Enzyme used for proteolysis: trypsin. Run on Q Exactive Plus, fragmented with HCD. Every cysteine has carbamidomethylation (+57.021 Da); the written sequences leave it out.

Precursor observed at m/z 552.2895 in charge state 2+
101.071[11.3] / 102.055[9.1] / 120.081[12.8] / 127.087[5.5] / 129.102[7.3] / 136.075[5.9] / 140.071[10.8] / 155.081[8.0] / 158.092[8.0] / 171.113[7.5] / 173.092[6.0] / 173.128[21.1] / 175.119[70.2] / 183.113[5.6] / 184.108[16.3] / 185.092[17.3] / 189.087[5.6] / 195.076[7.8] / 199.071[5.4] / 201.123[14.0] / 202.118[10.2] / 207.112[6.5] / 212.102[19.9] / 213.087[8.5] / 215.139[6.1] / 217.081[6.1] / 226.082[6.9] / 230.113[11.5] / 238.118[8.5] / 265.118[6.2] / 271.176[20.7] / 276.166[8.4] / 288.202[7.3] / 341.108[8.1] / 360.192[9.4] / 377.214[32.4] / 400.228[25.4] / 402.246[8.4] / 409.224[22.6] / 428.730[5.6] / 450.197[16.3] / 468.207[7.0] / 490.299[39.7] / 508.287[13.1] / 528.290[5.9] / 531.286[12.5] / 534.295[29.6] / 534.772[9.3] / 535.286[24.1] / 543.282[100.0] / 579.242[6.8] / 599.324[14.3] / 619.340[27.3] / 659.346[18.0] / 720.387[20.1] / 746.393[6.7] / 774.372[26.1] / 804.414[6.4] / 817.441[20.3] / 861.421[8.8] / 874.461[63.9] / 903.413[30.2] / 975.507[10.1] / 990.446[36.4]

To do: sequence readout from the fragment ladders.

With m/z 552.2895 and charge 2+, the precursor has a neutral mass of 1102.564 Da.

y ladder, read from the C-terminal end, beginning with water plus a proton (19.018):
y1 175.119: +156.101 = R
y2 276.166: +101.047 = T
y3 377.214: +101.048 = T
y4 490.299: +113.085 = L/I
y5 619.340: +129.041 = E
y6 720.387: +101.047 = T
y7 817.441: +97.054 = P
y8 874.461: +57.020 = G
y9 975.507: +101.046 = T
From the end of the y ladder to the whole peptide (MH+): 128.06 = Q

The match is the peptide QTGPTEITTR. Its calculated mass is 1102.562 Da. The ladders do not distinguish L from I.

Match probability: 99%
Peak identities: 175.119 y1; 276.166 y2; 377.214 y3; 490.299 y4; 619.340 y5; 720.387 y6; 817.441 y7; 409.224 y7++; 874.461 y8; 975.507 y9; 230.113 b2; 158.092 y1-NH3; 428.730 y8-H2O++; 212.102 b2-H2O; 213.087 b2-NH3; 468.207 b5-NH3; 101.071 a1; 202.118 a2; 543.282 prec-H2O++; 127.087 internal-GP-CO; 155.081 internal-GP; 215.139 internal-IT; 102.055 E immonium